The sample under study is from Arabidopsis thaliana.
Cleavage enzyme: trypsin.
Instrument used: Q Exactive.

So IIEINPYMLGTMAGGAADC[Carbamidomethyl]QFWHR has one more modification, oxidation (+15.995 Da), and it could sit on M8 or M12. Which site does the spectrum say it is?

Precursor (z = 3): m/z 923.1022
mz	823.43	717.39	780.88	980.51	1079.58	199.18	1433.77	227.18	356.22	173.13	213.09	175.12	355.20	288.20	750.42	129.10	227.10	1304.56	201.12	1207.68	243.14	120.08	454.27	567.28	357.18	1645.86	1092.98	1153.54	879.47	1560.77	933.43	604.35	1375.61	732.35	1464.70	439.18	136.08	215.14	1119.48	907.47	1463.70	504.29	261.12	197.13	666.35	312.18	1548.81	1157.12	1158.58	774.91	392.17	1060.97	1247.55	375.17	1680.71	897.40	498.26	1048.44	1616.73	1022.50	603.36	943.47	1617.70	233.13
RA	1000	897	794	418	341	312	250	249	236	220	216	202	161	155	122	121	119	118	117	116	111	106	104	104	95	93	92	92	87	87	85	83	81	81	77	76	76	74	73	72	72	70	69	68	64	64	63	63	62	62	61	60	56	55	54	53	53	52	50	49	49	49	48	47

M12 accounts for y16(2+) at 897.40 and y15 at 1680.71, which M8 cannot do. Assigned site M12: IIEINPYMLGTM[Oxidation]AGGAADC[Carbamidomethyl]QFWHR.

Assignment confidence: firm
What each peak is: 120.08 [F immonium] | 136.08 [Y immonium] | 175.12 [y1] | 199.18 [a2] | 227.18 [b2] | 312.18 [y2] | 356.22 [b3] | 357.18 [internal EIN] | 375.17 [internal NPY] | 392.17 [internal PYM] | 498.26 [y3] | 897.40 [y16(2+)] | 933.43 [y6] | 1048.44 [y7] | 1092.98 [y19(2+)] | 1119.48 [y8] | 1247.55 [y10] | 1304.56 [y11] | 1375.61 [y12] | 1463.70 [b13] | 1464.70 [b13 iso1] | 1560.77 [b15-NH3] | 1680.71 [y15]